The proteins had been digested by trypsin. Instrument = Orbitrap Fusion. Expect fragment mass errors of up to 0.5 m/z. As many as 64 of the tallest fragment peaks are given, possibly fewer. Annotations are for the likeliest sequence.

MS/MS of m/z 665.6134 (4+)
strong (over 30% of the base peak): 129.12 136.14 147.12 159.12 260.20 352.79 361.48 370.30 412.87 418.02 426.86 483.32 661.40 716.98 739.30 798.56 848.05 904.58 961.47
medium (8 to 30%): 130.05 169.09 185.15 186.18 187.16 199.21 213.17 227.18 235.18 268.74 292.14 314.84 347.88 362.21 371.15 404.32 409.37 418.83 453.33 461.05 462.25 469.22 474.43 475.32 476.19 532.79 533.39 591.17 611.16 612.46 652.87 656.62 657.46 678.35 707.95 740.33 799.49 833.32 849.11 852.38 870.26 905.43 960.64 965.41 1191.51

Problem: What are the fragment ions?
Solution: 147.12 is y(1), 260.20 is y(2), 591.17 is y(5), 352.79 is y(6)++, 833.32 is y(7), 961.47 is y(8), 1191.51 is y(10), 716.98 is y(12)++, 798.56 is y(13)++, 848.05 is y(14)++, 904.58 is y(15)++, 453.33 is b(4), 227.18 is b(4)++, 611.16 is b(6), 739.30 is b(7), 370.30 is b(7)++, 852.38 is b(8), 426.86 is b(8)++, 965.41 is b(9), 483.32 is b(9)++, 678.35 is b(12)++, 707.95 is y(12)-H2O++, 129.12 is a(1) or y(1)-H2O, 532.79 is b(10)++ or y(13)+++, 652.87 is y(11)++ or b(17)+++, 661.40 is p-H2O++++, 136.14 is imm. Y, 740.33 is b(7) 13C

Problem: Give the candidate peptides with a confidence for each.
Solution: RKPATGQLLVYQLDDKEIESDLK (99%)

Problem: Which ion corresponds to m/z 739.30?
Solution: m/z 739.30 = b(7); the first 7 residues (RKPATGQ), charge 1+.

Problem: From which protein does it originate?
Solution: RE74901p (CG14220, Q8MS11, Drosophila melanogaster), residues 192 to 214; number of other genes with the same peptide: 1.

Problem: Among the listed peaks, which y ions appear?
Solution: y1, y2, y5, y6, y7, y8, y10, y12, y13, y14 and y15.